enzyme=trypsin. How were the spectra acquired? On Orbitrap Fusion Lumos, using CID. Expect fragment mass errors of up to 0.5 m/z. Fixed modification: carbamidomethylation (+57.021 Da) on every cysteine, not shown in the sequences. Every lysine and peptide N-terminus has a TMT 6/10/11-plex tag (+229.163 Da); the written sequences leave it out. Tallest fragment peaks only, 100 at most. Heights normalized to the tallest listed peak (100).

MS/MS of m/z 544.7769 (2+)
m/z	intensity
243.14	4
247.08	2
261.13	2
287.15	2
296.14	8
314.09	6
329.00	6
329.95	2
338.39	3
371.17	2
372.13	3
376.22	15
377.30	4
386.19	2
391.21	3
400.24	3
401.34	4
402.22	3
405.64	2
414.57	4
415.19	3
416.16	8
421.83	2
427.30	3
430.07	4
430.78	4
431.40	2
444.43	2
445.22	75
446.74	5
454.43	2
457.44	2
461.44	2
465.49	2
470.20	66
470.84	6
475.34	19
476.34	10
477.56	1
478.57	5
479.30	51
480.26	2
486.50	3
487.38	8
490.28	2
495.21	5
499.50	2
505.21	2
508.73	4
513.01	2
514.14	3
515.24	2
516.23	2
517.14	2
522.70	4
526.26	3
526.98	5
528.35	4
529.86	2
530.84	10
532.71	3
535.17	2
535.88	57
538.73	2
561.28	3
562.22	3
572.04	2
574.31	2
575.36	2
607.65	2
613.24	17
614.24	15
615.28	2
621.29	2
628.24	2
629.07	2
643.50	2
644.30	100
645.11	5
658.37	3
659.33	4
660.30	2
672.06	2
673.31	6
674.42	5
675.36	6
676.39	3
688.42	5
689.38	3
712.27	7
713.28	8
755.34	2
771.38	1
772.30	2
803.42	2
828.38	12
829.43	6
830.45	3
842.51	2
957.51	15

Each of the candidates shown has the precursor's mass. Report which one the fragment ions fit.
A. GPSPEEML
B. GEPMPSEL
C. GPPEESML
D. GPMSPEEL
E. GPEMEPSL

Option B: GEPMPSEL.

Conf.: fairly high, 95%
Interpreted peaks: 644.30 b4, 445.22 y4, 535.88 prec-18(2+), 957.51 b7, 828.38 b6, 416.16 b2, 673.31 y6, 829.43 b6 isotope, 495.21 b3-18, 645.11 b4 isotope, 243.14 y2-18, 261.13 y2